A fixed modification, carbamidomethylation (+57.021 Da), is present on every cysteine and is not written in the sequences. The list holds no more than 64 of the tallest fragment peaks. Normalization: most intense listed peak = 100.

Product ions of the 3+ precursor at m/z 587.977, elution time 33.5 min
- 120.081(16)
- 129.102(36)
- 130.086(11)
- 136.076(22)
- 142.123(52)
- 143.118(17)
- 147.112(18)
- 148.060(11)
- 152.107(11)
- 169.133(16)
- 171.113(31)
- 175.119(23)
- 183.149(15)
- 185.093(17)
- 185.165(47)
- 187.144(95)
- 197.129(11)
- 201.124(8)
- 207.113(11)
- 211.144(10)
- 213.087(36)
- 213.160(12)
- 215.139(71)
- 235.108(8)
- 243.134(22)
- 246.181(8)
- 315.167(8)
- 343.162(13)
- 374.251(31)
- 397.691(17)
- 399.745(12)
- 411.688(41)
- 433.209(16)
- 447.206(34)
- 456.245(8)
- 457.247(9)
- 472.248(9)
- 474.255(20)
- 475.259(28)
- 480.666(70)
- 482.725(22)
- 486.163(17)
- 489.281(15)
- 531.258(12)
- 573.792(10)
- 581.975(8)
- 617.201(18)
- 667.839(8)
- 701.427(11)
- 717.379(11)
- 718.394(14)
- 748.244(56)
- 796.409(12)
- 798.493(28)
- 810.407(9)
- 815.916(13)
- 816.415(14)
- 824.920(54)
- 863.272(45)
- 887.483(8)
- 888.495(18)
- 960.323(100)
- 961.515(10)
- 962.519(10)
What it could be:
  IGSGLVQEAAPLVDKAR, carrying a calcium ion in place of two protons (+37.947 Da) at an undetermined site - probable
Observed mass: 1760.909 Da
Annotated peaks:
  143.12 a(2)
  171.11 b(2)
  175.12 y(1)
  315.17 b(4)
  374.25 y(3)
  399.75 y(7)++
  472.25 y(4)-NH3
  489.28 y(4)
  581.98 precursor-H2O+++
  667.84 y(12)++
  701.43 y(6)
  796.41 y(15)++
  815.92 y(16)-H2O++
  816.42 y(16)-H2O++ M+1
  824.92 y(16)++

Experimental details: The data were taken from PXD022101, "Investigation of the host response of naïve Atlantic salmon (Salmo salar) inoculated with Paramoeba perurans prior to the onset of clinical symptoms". The biological source of the sample is Salmo salar. Recorded for this sample: material: blood serum. Protease for the digest: trypsin. The fragmentation method was HCD, and the measurements were made on Q Exactive.